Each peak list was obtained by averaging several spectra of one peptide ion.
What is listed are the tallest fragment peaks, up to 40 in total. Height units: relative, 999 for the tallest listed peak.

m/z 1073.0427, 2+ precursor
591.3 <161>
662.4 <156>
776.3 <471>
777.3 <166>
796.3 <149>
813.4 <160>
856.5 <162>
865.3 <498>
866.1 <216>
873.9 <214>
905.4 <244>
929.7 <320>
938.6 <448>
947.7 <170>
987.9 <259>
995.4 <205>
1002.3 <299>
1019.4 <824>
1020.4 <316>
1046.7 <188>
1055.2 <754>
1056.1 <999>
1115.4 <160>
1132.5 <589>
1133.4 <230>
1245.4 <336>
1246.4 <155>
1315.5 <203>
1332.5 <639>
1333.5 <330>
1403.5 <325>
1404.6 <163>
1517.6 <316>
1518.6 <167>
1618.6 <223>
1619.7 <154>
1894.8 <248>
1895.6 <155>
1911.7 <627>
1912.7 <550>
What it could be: {"GLVEQTNASLLNENANKDSK": "firm, 99%"}
Calculated mass: 2144.0709 Da
Assignments:
  591.3 y5+
  662.4 y6+
  776.3 y7+
  777.3 y7+ isotope
  796.3 b8-NH3+
  813.4 b8+
  873.9 y16++
  905.4 y8+
  938.6 y17++
  987.9 y18++
  995.4 b10-H2O+
  1002.3 y9-NH3+
  1019.4 y9+
  1020.4 y9+ isotope
  1115.4 y10-NH3+
  1132.5 y10+
  1133.4 y10+ isotope
  1245.4 y11+
  1246.4 y11+ isotope
  1315.5 y12-NH3+
  1332.5 y12+
  1333.5 y12+ isotope
  1403.5 y13+
  1404.6 y13+ isotope
  1517.6 y14+
  1518.6 y14+ isotope
  1618.6 y15+
  1619.7 y15+ isotope
  1894.8 b18-NH3+
  1911.7 b18+
  1912.7 b18+ isotope

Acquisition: Sample source (organism): Escherichia coli. The peptide ions were fragmented by CID. Fragment m/z values are accurate only to about 0.5.